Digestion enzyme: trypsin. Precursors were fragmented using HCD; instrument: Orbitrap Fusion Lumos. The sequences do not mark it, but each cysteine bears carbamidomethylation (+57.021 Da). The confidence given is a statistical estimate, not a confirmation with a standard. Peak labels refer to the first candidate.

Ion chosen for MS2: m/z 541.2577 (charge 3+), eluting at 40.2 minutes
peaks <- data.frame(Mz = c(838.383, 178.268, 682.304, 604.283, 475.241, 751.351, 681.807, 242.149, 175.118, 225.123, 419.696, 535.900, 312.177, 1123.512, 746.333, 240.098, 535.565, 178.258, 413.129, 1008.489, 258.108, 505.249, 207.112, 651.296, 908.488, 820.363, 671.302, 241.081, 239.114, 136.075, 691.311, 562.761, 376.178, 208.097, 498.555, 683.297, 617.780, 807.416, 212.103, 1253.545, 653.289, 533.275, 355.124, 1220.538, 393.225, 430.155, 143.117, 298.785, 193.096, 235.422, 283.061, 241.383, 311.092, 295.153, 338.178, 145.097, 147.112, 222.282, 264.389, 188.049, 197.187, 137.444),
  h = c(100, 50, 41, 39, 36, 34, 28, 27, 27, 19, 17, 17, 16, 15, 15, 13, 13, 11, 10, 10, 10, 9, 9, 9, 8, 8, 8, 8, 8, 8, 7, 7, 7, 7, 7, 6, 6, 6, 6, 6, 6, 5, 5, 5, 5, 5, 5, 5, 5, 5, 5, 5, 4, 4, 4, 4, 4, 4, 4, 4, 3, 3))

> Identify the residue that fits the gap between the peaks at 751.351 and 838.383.
Delta = 87.032; match: serine (S) (residue mass 87.032).

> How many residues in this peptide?
The peptide is 13 residues long.

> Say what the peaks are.
136.075: imm Y
175.118: y1
225.123: b2-NH3
240.098: internal QE-H2O
242.149: b2
258.108: internal QE
295.153: y2-NH3
312.177: y2
376.178: y5 2+
419.696: y6 2+
430.155: internal QEDG
475.241: y3
604.283: y4
617.780: y10-H2O 2+
653.289: b6-H2O
671.302: b6
681.807: y11-H2O 2+
682.304: y11-NH3 2+
746.333: y12-NH3 2+
751.351: y5
838.383: y6
1008.489: y8
1123.512: y9

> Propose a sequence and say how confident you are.
LQQEDGISFEYHR
Conf.: 99%

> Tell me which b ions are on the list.
b2 and b6.

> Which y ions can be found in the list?
y1, y2, y3, y4, y5, y6, y8 and y9.

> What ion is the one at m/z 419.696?
m/z 419.696 is identified as y6 2+, representing the last 6 residues (SFEYHR), charge 2+.